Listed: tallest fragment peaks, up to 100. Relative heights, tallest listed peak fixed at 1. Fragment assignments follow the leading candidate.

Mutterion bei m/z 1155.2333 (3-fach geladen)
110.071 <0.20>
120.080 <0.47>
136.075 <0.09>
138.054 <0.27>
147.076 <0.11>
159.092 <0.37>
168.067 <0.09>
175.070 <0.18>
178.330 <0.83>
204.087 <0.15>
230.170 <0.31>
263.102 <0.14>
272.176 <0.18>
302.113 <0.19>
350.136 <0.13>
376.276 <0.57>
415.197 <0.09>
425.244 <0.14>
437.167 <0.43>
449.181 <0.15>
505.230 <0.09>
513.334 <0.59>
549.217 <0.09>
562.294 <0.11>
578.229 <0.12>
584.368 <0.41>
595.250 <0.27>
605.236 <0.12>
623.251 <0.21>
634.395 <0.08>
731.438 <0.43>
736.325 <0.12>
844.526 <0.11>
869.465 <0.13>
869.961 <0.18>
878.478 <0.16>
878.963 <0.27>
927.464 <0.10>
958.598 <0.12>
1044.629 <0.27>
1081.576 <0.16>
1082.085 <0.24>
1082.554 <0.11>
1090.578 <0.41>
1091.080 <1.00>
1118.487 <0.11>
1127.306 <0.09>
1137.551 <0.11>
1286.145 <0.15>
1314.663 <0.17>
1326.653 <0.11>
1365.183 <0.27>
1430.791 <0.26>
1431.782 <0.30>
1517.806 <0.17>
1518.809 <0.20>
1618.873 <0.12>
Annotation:
* 110.071 = imm H
* 120.080 = imm F
* 147.076 = a2
* 159.092 = imm W
* 175.070 = b2
* 230.170 = cleaved tag
* 263.102 = int. FD
* 302.113 = int. DW
* 350.136 = int. SFD
* 376.276 = y1
* 415.197 = int. DWL
* 437.167 = b4
* 449.181 = int. FDW
* 513.334 = y2
* 562.294 = int. PLVDH
* 584.368 = y3
* 595.250 = a5
* 605.236 = b5-H2O
* 623.251 = b5
* 731.438 = y4
* 736.325 = b6
* 844.526 = y5
* 869.465 = y14-H2O(2+)
* 869.961 = y14-NH3(2+)
* 878.478 = y14(2+)
* 927.464 = y15-NH3(2+)
* 1044.629 = y7
* 1081.576 = y18-H2O(2+)
* 1082.085 = y18-NH3(2+)
* 1090.578 = y18(2+)
* 1091.080 = y18(2+) 13C
* 1430.791 = y11
* 1517.806 = y12
* 1518.809 = y12 13C
* 1618.873 = y13
Possible sequences:
1) SSFDWLTGSSTDPLVDHTSPSSDSLLFAHK[TMT6plex] | 0.99
Calculated mass: 3462.6782 Da
Intensity explained: 70%
Cleavages seen: 15 of 29
From protein: DNA-dependent protein kinase catalytic subunit (PRKDC, P78527)
Location: 2654-2683
Measured neutral mass: 3462.678 Da

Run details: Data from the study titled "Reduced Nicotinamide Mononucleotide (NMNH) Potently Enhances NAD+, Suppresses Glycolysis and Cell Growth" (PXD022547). Material from Homo sapiens was analysed. Recorded for this sample: material: cultured cells. Digestion enzyme: trypsin. Instrument: Orbitrap Fusion Lumos (fragmentation by HCD).